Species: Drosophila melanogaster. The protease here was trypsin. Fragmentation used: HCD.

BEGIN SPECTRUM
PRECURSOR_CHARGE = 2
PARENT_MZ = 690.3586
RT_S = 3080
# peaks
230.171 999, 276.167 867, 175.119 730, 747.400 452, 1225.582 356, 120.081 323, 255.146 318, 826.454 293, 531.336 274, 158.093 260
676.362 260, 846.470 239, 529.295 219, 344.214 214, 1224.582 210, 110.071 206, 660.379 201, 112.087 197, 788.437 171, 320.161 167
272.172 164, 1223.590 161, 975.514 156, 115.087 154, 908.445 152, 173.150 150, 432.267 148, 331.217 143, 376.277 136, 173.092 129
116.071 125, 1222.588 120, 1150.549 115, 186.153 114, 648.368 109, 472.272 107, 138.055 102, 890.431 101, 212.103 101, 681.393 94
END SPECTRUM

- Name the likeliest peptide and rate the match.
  {"(+229.16)-NQGFAVEETR": "near certain"}

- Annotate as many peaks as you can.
  R-NH3 immonium (112.087), F immonium (120.081), y1-NH3 (158.093), y1 (175.119), whole tag (230.171), y2 (276.167), b1 (344.214), b2 (472.272), b3 (529.295), a4 (648.368), b4 (676.362), b5 (747.400), b6 (846.470), y8-H2O (890.431), y8 (908.445), b7 (975.514)

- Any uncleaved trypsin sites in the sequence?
  There are none.